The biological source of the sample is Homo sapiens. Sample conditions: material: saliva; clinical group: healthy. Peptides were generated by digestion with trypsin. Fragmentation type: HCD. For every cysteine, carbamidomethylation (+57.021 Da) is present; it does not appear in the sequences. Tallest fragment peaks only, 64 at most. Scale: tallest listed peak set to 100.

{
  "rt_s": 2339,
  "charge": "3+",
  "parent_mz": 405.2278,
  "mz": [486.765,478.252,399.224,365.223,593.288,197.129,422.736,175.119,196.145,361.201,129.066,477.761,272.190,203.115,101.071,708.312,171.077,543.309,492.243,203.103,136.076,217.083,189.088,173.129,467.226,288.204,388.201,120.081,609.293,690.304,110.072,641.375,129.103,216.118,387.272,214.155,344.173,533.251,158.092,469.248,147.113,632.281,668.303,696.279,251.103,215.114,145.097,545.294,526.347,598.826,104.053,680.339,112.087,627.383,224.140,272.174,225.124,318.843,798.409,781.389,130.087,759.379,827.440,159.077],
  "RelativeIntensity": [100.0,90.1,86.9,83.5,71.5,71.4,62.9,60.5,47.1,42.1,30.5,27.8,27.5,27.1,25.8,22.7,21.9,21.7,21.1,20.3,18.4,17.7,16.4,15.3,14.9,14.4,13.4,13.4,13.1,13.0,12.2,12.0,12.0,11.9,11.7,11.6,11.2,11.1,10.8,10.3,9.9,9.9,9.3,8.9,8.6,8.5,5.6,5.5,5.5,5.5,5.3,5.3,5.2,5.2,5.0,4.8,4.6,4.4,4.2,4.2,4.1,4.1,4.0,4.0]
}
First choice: QIQDADRVIR
Match probability: 99%
Not ruled out: none in contention
Mods: none | Formula: C50H88N18O17 | Precursor mass error: +3.4 ppm | Backbone bonds with an ion: 8 of 9 | From protein: Envoplakin (EVPL, Q92817) | Protein's organism: Homo sapiens | Measured neutral mass: 1212.662 Da
Assignments: a1 (101.071), imm. R-NH3 (112.087), y1-NH3 (158.092), y1 (175.119), a2 (214.155), b2-H2O (224.140), b2-NH3 (225.124), y4++ (272.190), y2 (288.204), y6++ (365.223), y3 (387.272), p-H2O+++ (399.224), y7++ (422.736), b4-H2O (467.226), y8-H2O++ (477.761), y8-NH3++ (478.252), y8++ (486.765), y4-NH3 (526.347), y9++ (543.309), y5-NH3 (641.375), y7-NH3 (827.440)